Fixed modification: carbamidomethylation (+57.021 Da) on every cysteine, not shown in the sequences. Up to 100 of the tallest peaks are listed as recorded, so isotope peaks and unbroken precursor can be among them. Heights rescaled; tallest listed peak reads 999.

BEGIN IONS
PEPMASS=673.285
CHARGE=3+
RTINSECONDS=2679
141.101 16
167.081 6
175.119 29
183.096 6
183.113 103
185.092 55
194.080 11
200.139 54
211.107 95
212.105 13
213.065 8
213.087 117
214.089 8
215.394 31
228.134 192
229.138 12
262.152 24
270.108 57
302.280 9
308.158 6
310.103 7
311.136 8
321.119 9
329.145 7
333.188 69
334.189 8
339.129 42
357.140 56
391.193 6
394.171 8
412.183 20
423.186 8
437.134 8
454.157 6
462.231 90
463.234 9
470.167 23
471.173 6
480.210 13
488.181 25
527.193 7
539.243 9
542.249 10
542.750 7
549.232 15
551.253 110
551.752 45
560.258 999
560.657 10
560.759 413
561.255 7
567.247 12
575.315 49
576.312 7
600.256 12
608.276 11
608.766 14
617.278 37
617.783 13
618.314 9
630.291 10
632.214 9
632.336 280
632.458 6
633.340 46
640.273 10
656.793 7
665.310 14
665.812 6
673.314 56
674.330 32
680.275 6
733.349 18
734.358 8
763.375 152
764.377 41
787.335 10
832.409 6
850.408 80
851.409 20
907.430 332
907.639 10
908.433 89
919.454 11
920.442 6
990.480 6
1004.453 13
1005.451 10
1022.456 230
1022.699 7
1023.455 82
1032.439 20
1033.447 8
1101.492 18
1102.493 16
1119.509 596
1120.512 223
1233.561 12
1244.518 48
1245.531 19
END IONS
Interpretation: ATDNSDNM[+15.9949]YASVDQVTDR (confidence 60%); or other (confidence 40%)
Fragment annotation:
175.12,y1
391.19,y3
618.31,y5
733.35,y6
832.41,y7
919.45,y8
990.48,y9
270.11,b3-H2O
734.36,y6 iso1
Likely also present: LNPDGSMGLEASR, 2+, precursor 673.82. Ions: b2 228.13, y2 262.15, y3 333.19, y4 462.23, y5 575.32, y6 632.34, y7 763.38, y8 850.41, y9 907.43, y10 1022.46, y11 1119.51, y12 1233.56

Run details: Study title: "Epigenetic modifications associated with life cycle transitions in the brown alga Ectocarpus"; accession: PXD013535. The sample analysed here came from Ectocarpus siliculosus. Sample details: strain: Ec32; material: histones from isolated nuclei; extract: acid-extracted histones, SDS-PAGE gel band, protease digest. Cleaved with trypsin. The measurements used Q Exactive HF-X as the mass spectrometer and HCD for fragmentation.